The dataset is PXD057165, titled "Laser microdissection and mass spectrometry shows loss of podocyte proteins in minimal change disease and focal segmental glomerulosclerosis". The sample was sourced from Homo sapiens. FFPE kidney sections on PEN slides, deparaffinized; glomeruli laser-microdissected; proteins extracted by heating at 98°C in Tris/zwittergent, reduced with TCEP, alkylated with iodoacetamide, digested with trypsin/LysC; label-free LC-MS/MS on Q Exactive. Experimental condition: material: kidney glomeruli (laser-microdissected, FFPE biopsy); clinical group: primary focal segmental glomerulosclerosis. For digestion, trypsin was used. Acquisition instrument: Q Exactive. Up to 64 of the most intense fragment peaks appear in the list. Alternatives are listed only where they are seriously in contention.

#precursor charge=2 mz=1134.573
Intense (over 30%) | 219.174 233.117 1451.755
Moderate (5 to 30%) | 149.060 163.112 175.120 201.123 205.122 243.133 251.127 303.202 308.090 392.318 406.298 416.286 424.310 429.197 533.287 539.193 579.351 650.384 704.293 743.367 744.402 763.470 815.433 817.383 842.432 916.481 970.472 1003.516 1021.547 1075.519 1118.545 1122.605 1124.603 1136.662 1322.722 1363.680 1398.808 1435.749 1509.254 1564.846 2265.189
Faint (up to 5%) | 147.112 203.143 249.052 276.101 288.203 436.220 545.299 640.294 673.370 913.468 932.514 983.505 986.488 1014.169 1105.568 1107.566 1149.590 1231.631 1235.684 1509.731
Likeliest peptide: ADLEM[+15.9949]QIESLTEELAYLK[+27.9949]K 85%
Mods: oxidation on M5 and formylation on K18; Chemical formula: C99H162N22O36S; Matched intensity: 23%; Bonds covered: 13 of 18; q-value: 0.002; Protein: Keratin, type I cytoskeletal 10 (KRT10, P13645); Residues: 267-285; Taxon: Homo sapiens; Precursor neutral mass: 2267.131 Da; Stretches of unproven order: A1-E4, M5-Q6
Assigned peaks: y12+ (1451.755), y9+ (1122.605), y11+ (1322.722), y13+ (1564.846), y2+ (303.202), b4+ (429.197), b6+ (704.293), y5+ (650.384), y4+ (579.351), y3+ (416.286), b7+ (817.383), y8+ (1021.547), y6+ (763.470), y10+ (1235.684), y9-NH3+ (1105.568), b6-CH4SO+ (640.294), y1+ (147.112)